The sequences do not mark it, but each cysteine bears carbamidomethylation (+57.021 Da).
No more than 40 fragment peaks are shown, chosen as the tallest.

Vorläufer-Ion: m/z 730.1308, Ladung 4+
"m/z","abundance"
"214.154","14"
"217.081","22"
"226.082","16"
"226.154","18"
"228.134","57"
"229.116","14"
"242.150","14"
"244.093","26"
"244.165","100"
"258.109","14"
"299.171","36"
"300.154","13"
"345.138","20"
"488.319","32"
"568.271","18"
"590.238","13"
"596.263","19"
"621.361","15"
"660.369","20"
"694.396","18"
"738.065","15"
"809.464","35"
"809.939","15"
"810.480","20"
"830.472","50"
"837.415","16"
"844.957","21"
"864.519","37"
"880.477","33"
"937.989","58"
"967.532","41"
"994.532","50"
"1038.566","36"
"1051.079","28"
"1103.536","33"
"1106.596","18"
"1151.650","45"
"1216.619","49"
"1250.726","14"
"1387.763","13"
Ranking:
1. SSSEQAVQLLDAATEHVLAHGLGDLSLR (confidence 99%)
Formula: C124H205N37O44
Calculated monoisotopic mass: 2916.4941 Da
Mass error: -0.0 ppm
Backbone bonds with an ion: 14 of 27
Protein: Transcriptional regulator, TetR family (Rmet_5057, Q1LD57)
Measured neutral mass: 2916.494 Da
Order not fixed by the main ion series: S1-A6, V7-Q8, A13-E15, G21-L22, G23-D24, L25-R28
Interpreted peaks: 214.15 (internal QL-CO), 217.08 (internal SE), 228.13 (internal VQ), 242.15 (internal QL), 244.09 (b3-H2O), 258.11 (internal EQ), 299.17 (internal QAV), 300.15 (internal LDA), 345.14 (internal SEQ), 488.32 (y4), 590.24 (b6), 660.37 (y6), 694.40 (y13²⁺), 830.47 (y8), 844.96 (y16²⁺), 880.48 (y17²⁺), 937.99 (y18²⁺), 967.53 (y9), 994.53 (y19²⁺), 1038.57 (y10), 1051.08 (y20²⁺), 1106.60 (y21-NH3²⁺), 1151.65 (y11), 1250.73 (y12), 1387.76 (y13)

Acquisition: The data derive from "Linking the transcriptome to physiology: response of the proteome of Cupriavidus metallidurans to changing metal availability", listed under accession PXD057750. Sample species: Cupriavidus metallidurans CH34. The digesting enzyme was trypsin. MS/MS on Orbitrap Exploris 480, fragmentation by HCD.